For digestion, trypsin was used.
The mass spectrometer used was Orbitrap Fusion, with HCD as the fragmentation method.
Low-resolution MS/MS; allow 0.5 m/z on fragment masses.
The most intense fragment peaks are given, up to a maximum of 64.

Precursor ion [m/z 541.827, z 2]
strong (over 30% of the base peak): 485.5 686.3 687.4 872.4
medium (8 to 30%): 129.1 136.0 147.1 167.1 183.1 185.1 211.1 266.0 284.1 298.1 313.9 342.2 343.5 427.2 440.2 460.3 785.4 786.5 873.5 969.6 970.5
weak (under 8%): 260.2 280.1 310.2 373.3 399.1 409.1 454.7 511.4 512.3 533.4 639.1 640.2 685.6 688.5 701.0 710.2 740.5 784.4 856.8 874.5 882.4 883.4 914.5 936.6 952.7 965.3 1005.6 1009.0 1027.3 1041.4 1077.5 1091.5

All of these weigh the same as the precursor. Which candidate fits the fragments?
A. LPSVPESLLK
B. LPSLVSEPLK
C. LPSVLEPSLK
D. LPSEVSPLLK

Answer: A

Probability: 99%
Interpreted peaks:
129.1: y1-H2O
147.1: y1
183.1: a2
211.1: b2
260.2: y2
280.1: b3-H2O
298.1: b3
373.3: y3
460.3: y4
485.5: y9++
686.3: y6
687.4: y6 13C
710.2: b7
785.4: y7
786.5: y7 13C
872.4: y8
873.5: y8 13C
969.6: y9
970.5: y9 13C